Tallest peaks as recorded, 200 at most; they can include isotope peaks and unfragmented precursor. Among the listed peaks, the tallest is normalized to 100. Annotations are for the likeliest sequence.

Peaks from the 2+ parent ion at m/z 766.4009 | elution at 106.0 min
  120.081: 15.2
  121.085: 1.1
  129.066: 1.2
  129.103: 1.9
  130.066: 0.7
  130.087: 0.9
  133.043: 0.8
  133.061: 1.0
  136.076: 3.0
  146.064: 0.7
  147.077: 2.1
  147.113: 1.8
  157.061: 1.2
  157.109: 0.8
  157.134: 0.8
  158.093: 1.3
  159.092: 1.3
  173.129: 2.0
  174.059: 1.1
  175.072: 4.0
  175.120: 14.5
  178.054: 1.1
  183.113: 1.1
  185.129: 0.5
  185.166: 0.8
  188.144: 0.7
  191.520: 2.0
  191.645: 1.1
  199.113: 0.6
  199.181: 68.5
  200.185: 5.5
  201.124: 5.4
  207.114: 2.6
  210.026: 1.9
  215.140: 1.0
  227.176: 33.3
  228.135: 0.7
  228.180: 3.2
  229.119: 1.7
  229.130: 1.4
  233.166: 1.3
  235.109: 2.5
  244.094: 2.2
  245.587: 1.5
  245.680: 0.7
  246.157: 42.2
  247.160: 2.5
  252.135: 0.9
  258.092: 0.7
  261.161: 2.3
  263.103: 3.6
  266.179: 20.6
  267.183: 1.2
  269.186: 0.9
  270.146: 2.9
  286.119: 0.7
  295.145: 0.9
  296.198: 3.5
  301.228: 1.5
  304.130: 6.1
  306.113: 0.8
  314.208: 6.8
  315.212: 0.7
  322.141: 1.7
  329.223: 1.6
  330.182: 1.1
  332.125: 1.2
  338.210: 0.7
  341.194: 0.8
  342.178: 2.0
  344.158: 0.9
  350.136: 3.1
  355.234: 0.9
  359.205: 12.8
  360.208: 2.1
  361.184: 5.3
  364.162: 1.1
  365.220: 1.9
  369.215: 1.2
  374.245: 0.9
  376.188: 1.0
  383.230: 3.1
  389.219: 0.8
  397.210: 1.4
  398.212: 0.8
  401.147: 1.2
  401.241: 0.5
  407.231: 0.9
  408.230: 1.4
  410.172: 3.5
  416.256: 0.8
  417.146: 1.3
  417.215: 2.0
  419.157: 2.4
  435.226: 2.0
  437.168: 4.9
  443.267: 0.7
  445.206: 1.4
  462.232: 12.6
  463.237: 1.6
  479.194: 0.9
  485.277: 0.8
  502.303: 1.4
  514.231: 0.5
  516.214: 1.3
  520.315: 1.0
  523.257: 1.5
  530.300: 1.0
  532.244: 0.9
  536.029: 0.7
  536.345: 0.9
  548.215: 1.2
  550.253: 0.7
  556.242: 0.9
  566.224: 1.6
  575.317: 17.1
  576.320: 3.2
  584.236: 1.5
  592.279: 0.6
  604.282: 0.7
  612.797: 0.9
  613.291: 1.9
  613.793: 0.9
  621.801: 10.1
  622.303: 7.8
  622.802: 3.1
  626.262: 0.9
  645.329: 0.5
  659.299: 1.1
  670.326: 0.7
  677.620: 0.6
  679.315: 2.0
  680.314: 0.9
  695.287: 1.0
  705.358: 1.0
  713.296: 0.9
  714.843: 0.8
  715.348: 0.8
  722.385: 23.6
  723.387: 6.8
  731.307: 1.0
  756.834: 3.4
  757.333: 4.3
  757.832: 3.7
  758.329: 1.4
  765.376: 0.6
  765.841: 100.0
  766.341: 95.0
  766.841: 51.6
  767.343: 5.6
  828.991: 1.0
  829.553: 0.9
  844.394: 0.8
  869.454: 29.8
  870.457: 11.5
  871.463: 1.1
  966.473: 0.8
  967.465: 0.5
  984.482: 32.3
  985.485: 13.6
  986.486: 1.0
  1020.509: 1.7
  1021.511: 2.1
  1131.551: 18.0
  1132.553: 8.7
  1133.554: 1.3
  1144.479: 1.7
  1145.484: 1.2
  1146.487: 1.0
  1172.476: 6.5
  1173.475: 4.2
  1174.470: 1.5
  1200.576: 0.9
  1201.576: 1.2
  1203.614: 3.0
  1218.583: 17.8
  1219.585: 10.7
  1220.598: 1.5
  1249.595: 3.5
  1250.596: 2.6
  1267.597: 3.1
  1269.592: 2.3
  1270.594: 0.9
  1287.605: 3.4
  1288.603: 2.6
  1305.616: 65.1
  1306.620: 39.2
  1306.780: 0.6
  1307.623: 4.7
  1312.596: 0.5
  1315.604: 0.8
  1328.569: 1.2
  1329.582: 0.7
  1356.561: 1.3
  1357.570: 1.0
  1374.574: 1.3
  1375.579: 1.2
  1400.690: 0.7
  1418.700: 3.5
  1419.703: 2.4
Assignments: 175.120 y1 +R; 246.157 y2 +A; 361.184 y3 +D; 462.232 y4 +T; 575.317 y5 +L; 722.385 y6 +F; 869.454 y7 +F; 984.482 y8 +D; 1131.551 y9 +F; 1218.583 y10 +S; 1305.616 y11 +S; 1418.700 y12 +L; 227.176 b2 +LL; 314.208 b3 +S; 401.241 b4 +S; 157.109 y1-H2O; 158.093 y1-NH3; 229.130 y2-NH3; 344.158 y3-NH3; 445.206 y4-NH3; 705.358 y6-NH3; 966.473 y8-H2O; 1200.576 y10-H2O; 1287.605 y11-H2O; 1400.690 y12-H2O; 296.198 b3-H2O; 383.230 b4-H2O; 530.300 b5-H2O; 645.329 b6-H2O; 199.181 a2; 147.077 internal-SS-CO; 157.061 internal-SS-H2O; 173.129 internal-LS-CO; 175.072 internal-SS; 183.113 internal-LS-H2O; 201.124 internal-LS; 207.114 internal-SF-CO; 215.140 internal-LT; 233.166 internal-FL-CO; 235.109 internal-SF; 261.161 internal-FL; 263.103 internal-FD; 295.145 internal-FF; 304.130 internal-SSF-H2O; 322.141 internal-SSF; 332.125 internal-SFD-H2O; 350.136 internal-SFD; 408.230 internal-FFL; 410.172 internal-FDF; 435.226 internal-LSSF; 437.168 internal-SSFD; 523.257 internal-DFFL; 120.081 imm. F; 121.085 imm. F isotope; 200.185 a2 isotope; 228.180 b2 isotope; 247.160 y2 isotope; 315.212 b3 isotope; 463.237 y4 isotope; 576.320 y5 isotope; 723.387 y6 isotope; 870.457 y7 isotope; 871.463 y7 2nd isotope; 985.485 y8 isotope; 986.486 y8 2nd isotope; 1132.553 y9 isotope; 1133.554 y9 2nd isotope; 1201.576 y10-H2O isotope; 1219.585 y10 isotope; 1220.598 y10 2nd isotope; 1288.603 y11-H2O isotope; 1306.620 y11 isotope; 1307.623 y11 2nd isotope; 1419.703 y12 isotope
Suggested sequence: LLSSFDFFLTDAR, high
Chemical formula: C72H106N16O21; Calculated mass: 1530.7718 Da; Mass error: +10.0 ppm; Share of listed intensity explained: 57%; Protein's organism: Homo sapiens; Measured neutral mass: 1530.787 Da

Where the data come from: Sample organism: Homo sapiens. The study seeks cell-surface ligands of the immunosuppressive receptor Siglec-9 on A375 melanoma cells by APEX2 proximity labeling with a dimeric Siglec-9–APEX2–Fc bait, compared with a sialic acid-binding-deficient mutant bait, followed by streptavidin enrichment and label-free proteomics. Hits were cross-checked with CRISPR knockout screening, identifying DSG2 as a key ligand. Conditions of this sample: strain: A375 melanoma cell line; material: cells; extract: streptavidin enrichment of biotinylated proteins. Cleavage enzyme: trypsin. Acquired on Q Exactive with HCD.